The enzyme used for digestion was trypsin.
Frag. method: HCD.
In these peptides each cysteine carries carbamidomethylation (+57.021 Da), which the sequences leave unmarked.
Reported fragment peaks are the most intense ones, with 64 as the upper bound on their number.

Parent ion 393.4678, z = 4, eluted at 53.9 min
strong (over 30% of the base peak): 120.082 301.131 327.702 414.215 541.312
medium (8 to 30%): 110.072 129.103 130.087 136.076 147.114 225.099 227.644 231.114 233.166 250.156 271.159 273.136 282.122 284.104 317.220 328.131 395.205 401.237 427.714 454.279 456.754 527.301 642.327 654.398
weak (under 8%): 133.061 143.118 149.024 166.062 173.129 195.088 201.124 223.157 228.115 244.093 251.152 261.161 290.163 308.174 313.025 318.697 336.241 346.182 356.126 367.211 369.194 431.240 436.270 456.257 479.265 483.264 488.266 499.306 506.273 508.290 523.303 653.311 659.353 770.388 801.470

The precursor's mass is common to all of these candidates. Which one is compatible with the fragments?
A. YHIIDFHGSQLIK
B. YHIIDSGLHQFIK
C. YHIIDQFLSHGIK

Final answer: C, YHIIDQFLSHGIK.

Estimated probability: 99%
Marked peaks: 301.13 = b2 | 414.22 = b3 | 541.31 = y5 | 120.08 = imm(F) | 327.70 = y6^2 | 271.16 = y5^2 | 317.22 = y3 | 110.07 = imm(H) | 454.28 = y4 | 654.40 = y6 | 456.75 = y8-17^2 | 147.11 = y1 | 233.17 = int FL-28 | 642.33 = b5 | 527.30 = b4 | 282.12 = int SHG | 130.09 = y1-17 | 401.24 = y7^2 | 225.10 = int SH | 395.21 = int LSHG | 129.10 = y1-18 | 136.08 = imm(Y) | 273.14 = a2 | 227.64 = y4^2 | 244.09 = int DQ | 456.26 = y8-18^2 | 308.17 = int HGI | 195.09 = int HG | 251.15 = int HI | 770.39 = b6 | 318.70 = y6-18^2 | 223.16 = int HI-28 | 436.27 = y4-18 | 801.47 = y7 | 479.27 = int HIID | 261.16 = int FL | 290.16 = y10^4 | 173.13 = int LS-28 | 201.12 = int LS | 499.31 = a4 | 523.30 = y5-18